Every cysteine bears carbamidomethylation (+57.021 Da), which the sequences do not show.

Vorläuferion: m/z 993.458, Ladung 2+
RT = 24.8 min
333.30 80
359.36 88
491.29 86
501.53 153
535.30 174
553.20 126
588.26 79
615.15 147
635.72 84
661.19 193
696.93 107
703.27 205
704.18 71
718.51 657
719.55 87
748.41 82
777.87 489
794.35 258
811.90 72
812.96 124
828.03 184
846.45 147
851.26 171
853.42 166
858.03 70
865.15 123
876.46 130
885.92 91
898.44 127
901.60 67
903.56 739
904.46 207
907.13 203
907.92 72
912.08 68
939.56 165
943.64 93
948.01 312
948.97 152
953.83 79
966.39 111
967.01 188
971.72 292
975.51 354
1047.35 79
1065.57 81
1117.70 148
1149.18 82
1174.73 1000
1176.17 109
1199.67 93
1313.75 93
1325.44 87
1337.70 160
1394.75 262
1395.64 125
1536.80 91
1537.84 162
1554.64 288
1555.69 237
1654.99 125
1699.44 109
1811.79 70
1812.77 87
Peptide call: TACVCGYGDVGKGCAAALR
Assignment confidence: 0.99
Matched intensity: 56%
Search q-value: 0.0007
Organism: Trypanosoma brucei
Observed mass: 1984.901 Da
Peak labels: 1174.73 y(12); 903.56 y(9); 718.51 y(7); 777.87 y(15)²⁺; 1554.64 y(15); 1394.75 y(14); 794.35 b(7)-H2O; 1555.69 y(15)+i; 904.46 y(9)+i; 661.19 y(6); 851.26 b(8)-H2O; 1537.84 y(15)-NH3; 1337.70 y(13); 501.53 y(5); 1117.70 y(11); 846.45 y(8); 1395.64 y(14)+i; 966.39 b(9)-H2O; 1536.80 y(15)-H2O; 359.36 y(3); 1812.77 b(18)+i; 719.55 y(7)+i; 1325.44 b(13); 1065.57 b(10)-H2O; 333.30 b(3); 588.26 y(12)²⁺; 1811.79 b(18)

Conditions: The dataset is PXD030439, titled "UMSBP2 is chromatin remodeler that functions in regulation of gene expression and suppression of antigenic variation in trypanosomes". The sample was taken from Trypanosoma brucei. The sample: material: cell lysate; treatment: affinity pull-down with TbUMSBP2 bait; extract: high-salt eluate, SDS-PAGE gel band, tryptic digest. The digesting enzyme was trypsin. Run on LTQ Orbitrap, fragmented with CID. The fragment scans are low resolution (about ±0.5 m/z).